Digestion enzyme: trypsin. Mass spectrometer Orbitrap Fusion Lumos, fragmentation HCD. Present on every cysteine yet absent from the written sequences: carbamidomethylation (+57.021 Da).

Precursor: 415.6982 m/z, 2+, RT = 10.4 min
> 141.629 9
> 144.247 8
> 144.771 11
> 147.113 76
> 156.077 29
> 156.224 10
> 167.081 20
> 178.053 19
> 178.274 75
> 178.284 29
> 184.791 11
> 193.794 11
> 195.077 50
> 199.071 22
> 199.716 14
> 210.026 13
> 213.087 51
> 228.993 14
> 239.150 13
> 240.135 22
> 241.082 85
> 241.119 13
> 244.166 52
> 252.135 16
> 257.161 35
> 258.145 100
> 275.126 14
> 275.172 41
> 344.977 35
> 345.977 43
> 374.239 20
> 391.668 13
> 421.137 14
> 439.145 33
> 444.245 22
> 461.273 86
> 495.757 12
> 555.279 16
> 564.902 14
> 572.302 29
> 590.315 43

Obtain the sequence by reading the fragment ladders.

The 2+ precursor at m/z 415.6982 corresponds to a neutral mass of 829.382 Da.

For the y series, read from the C-terminus and start from water plus a proton (19.018):
y1 147.113: +128.095 = K
y2 275.172: +128.059 = Q
y3 374.239: +99.067 = V
y4 461.273: +87.034 = S
y5 590.315: +129.042 = E
From the end of the y ladder to the whole peptide (MH+): 240.07 = an unassigned stretch

From these steps alone: [240.07 Da]ESVQK.

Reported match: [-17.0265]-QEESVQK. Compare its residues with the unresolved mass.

[-17.0265]-QE accounts for the 240.07 gap (calc. 240.075).
Whole peptide: calculated 829.382 Da, measured 829.382.

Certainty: near certain
Fragment matches: 147.113 is y1, 213.087 is a2, 241.082 is b2, 257.161 is y2-18, 258.145 is y2-17, 275.172 is y2, 374.239 is y3, 439.145 is b4-18, 444.245 is y4-17, 461.273 is y4, 572.302 is y5-18, 590.315 is y5